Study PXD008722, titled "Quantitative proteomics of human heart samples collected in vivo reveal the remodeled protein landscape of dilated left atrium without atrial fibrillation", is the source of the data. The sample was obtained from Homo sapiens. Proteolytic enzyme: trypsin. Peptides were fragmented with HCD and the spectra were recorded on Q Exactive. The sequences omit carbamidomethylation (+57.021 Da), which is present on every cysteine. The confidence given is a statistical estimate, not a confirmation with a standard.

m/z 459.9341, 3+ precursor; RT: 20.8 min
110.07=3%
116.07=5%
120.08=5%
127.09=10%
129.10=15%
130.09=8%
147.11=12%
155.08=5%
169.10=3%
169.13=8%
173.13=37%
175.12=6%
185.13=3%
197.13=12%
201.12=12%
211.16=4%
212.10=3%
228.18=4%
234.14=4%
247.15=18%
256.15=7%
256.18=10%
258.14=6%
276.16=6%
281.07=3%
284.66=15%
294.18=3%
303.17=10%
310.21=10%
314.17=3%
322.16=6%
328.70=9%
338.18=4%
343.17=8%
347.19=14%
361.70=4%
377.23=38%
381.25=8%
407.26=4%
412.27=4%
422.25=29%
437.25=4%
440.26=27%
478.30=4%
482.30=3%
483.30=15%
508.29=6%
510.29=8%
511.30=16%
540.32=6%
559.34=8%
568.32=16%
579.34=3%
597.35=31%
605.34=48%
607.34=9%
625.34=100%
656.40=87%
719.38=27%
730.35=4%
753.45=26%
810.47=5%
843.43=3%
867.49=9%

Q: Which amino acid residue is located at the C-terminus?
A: That is lysine (K).

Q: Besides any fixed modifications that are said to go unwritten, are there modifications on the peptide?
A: Modifications to report: none.

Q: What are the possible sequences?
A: RVPSAGGPPVLAEK (99%)

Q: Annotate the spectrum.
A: 120.08 is b2-NH3^2+, 127.09 is internal-GP-CO, 129.10 is y1-H2O, 130.09 is y1-NH3, 147.11 is y1, 155.08 is internal-GP, 169.13 is internal-VP-CO, 185.13 is internal-LA, 197.13 is internal-VP, 212.10 is internal-GGP, 228.18 is a2, 247.15 is b5-H2O^2+, 256.15 is b5^2+, 256.18 is b2, 258.14 is y2-H2O, 276.16 is y2, 284.66 is b6^2+, 294.18 is internal-PPV, 310.21 is internal-PVL, 314.17 is internal-LAE, 328.70 is y6^2+, 347.19 is y3, 361.70 is b8^2+, 377.23 is y7^2+, 381.25 is internal-PVLA, 407.26 is internal-PPVL, 412.27 is a4, 422.25 is b4-H2O, 440.26 is b4, 478.30 is internal-PPVLA, 483.30 is a5, 510.29 is internal-PVLAE, 511.30 is b5, 540.32 is a6, 559.34 is y5, 568.32 is b6, 597.35 is a7, 625.34 is b7, 656.40 is y6, 753.45 is y7, 810.47 is y8, 867.49 is y9

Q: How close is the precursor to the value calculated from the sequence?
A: Theory gives m/z 459.9331; the error is then +2.1 ppm.

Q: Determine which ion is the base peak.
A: The identity of the m/z 625.34 peak is b7: the first 7 residues (RVPSAGG), charge 1+.

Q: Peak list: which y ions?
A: y1, y2, y3, y5, y6, y7, y8 and y9.

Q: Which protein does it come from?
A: Striated muscle preferentially expressed protein kinase (SPEG, Q15772), residues 2293 to 2306.